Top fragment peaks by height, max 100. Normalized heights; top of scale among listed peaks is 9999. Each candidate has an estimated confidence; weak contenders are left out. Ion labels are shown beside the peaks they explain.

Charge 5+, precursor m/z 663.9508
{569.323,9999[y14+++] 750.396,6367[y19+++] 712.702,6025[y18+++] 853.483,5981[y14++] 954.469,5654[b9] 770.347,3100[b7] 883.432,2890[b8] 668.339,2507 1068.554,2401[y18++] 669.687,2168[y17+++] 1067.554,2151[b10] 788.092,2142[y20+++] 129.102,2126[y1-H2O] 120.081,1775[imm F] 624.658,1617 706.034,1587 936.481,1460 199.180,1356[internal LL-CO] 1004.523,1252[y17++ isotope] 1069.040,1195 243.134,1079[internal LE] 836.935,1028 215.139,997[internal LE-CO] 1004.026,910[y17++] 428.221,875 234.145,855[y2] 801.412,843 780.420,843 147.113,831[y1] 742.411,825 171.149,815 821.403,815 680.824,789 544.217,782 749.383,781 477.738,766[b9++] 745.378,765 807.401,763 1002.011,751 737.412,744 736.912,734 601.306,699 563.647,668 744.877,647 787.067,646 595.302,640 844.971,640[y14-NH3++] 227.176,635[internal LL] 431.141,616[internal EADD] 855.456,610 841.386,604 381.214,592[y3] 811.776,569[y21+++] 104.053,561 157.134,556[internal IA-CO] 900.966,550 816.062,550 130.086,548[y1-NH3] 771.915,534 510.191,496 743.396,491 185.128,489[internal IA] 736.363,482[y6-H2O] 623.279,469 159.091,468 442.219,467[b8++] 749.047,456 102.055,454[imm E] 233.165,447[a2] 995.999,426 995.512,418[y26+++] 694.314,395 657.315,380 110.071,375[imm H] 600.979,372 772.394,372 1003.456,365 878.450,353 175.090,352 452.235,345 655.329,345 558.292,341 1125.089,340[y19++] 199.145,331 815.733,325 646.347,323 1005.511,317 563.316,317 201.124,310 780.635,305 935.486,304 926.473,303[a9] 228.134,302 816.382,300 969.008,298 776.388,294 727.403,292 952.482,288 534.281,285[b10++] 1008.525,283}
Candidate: FIAHDADLALLEADDPRPFKGIRPFEFSK
Conf.: 0.90
Modifications: none; Elemental formula: C154H231N39O43; Precursor mass error: +2.7 ppm; Cleavages seen: 11 of 28; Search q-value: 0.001; Taxon: Akkermansia muciniphila; Neutral mass: 3314.718 Da; Stretches of unproven order: F1-A3, H4-D7, A13-D15, P16-E26

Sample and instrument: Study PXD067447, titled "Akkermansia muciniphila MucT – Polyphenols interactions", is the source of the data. The sample is from Akkermansia muciniphila ATCC BAA-835. The proteins had been digested by trypsin. Acquired on Orbitrap Exploris 480 with HCD.